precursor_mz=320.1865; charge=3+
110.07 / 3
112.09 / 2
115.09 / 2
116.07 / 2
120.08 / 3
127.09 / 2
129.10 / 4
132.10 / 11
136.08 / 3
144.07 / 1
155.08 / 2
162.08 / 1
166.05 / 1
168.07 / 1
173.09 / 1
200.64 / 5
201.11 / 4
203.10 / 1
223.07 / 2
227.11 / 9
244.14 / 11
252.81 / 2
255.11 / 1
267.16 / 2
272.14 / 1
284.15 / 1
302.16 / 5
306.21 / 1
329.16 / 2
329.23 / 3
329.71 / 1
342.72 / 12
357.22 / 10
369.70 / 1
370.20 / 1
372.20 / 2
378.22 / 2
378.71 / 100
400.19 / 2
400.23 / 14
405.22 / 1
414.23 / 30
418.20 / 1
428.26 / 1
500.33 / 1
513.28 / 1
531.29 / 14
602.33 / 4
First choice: SRLAGRDAL [very high, 99%]
Modifications: none | Molecular formula: C39H71N15O13 | Monoisotopic mass: 957.5356 Da | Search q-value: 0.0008 | From protein: Myotubularin-related protein 5 (SBF1, O95248) | Position in protein: 1297-1305 | Species: Homo sapiens | Order not shown by the fragments: S1-R2, G5-D7
Annotation:
m/z 378.71: b7(2+)
m/z 414.23: b8(2+)
m/z 531.29: y5
m/z 132.10: y1
m/z 244.14: b2
m/z 357.22: b3
m/z 227.11: b2-17
m/z 602.33: y6
m/z 329.23: a3
m/z 112.09: imm. R-17
m/z 329.16: int GRD
m/z 400.19: int AGRD
m/z 513.28: y5-18
m/z 405.22: b8-18(2+)
m/z 272.14: int RD
m/z 369.70: b7-18(2+)
m/z 428.26: b4
m/z 370.20: b7-17(2+)

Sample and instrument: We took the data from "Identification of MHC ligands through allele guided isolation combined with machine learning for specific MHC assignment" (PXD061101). Source organism: Homo sapiens. The spectra come from peptides that were not subjected to protease digestion. The spectra come from Q Exactive, and fragmentation was by HCD.